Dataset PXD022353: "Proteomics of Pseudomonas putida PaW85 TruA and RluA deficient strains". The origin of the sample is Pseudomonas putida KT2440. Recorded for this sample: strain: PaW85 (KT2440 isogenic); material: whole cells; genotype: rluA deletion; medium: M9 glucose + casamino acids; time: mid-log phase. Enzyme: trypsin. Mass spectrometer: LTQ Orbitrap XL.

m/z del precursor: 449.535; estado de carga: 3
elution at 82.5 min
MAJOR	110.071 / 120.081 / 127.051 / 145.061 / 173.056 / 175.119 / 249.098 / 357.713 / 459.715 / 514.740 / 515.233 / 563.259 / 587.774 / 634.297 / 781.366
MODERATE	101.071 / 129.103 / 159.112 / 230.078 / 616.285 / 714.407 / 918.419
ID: DGGAQHFADC(cam)IR (confidence 50%); alternatively DGGAQHFADC(cam)LR (confidence 50%)
Observed mass: 1345.583 Da
Ion assignments, assuming the first:
175.119  y(1)
563.259  y(4)
634.297  y(5)
781.366  y(6)
918.419  y(7)
459.715  y(7)++
587.774  y(10)++
616.285  y(11)++
173.056  b(2)
230.078  b(3)
514.740  y(8)-H2O++
515.233  y(8)-NH3++
145.061  a(2)
101.071  imm(Q)
110.071  imm(H)
120.081  imm(F)